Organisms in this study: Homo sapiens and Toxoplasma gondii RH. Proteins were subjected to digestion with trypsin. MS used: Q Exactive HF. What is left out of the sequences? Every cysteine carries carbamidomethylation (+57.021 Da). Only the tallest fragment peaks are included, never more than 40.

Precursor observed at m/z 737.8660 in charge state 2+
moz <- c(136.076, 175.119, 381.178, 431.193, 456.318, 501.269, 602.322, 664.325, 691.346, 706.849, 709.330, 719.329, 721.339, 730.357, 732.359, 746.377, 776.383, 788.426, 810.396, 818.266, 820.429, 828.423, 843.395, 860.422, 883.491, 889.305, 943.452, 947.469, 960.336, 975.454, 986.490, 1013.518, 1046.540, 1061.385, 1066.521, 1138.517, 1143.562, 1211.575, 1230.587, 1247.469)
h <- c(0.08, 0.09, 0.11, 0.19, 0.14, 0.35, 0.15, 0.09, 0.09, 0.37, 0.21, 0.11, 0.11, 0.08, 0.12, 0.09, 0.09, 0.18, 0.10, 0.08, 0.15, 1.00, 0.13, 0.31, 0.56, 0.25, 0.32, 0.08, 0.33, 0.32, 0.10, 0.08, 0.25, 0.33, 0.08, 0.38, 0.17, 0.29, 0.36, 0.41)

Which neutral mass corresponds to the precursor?
The calculation (m/z − 1.00728) × 2 returns 1473.717 Da.

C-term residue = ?
R, that is, arginine.

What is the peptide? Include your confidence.
FPSSLDPESGSPVR (confidence 99%)

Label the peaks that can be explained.
* 828.42 = y8+
* 1230.59 = y12+
* 943.45 = y9+
* 1143.56 = y11+
* 602.32 = y6+
* 810.40 = y8-H2O+
* 664.33 = y13++
* 175.12 = y1+

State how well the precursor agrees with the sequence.
The calculated m/z comes out at 737.8623, for an error of +5.1 ppm.

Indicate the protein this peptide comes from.
IgA-specific metalloendopeptidase (BN1205_067970, A0A0F7V8L3, Toxoplasma gondii), residues 1234 to 1247 (not unique: other genes encoding it, 1).